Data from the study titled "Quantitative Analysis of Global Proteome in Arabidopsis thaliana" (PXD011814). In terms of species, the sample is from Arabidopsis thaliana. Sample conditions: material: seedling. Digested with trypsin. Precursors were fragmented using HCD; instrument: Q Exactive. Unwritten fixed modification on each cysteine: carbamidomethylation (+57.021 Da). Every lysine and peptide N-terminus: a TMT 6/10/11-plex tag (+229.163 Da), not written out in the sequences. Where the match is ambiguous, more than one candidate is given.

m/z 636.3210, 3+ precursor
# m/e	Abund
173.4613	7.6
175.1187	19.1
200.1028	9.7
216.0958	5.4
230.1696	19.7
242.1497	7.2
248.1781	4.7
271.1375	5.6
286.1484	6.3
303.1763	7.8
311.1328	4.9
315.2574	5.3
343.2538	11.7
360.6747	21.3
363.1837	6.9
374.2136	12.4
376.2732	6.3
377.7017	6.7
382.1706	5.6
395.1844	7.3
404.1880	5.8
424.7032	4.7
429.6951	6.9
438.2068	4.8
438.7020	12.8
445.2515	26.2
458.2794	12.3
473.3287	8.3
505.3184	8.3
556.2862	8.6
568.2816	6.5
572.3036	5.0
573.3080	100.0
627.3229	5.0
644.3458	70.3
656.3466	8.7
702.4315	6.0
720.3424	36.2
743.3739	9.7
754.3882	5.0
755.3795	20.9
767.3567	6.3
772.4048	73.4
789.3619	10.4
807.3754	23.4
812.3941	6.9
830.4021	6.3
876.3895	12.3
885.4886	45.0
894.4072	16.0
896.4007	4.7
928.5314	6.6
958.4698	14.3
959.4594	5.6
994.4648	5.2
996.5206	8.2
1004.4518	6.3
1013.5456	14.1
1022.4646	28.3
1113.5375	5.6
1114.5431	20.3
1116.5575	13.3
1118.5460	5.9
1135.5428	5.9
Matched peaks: 175.1187 = y1; 303.1763 = y2; 374.2136 = y3; 445.2515 = y4; 644.3458 = y6; 772.4048 = y7; 885.4886 = y8; 1013.5456 = y9; 343.2538 = b1; 458.2794 = b2; 573.3080 = b3; 720.3424 = b4; 807.3754 = b5; 894.4072 = b6; 1022.4646 = b7; 1135.5428 = b8; 286.1484 = y2-NH3; 556.2862 = y5-NH3; 627.3229 = y6-NH3; 755.3795 = y7-NH3; 996.5206 = y9-NH3; 656.3466 = b4-CH4SO; 743.3739 = b5-CH4SO; 789.3619 = b5-H2O; 830.4021 = b6-CH4SO; 876.3895 = b6-H2O; 958.4698 = b7-CH4SO; 1004.4518 = b7-H2O; 315.2574 = a1; 994.4648 = a7; 200.1028 = int QA; 216.0958 = int SQ; 242.1497 = int QL; 271.1375 = int AQA; 230.1696 = cleaved tag
Shortlist:
1. IDDM[Oxidation]SSQLQAQAAQR: 99%
PTMs: oxidation on M4
Elemental formula: C74[13C]4H132N23[15N]O29S
Matched intensity: 75%
Residues whose order the peaks leave open: A10-Q11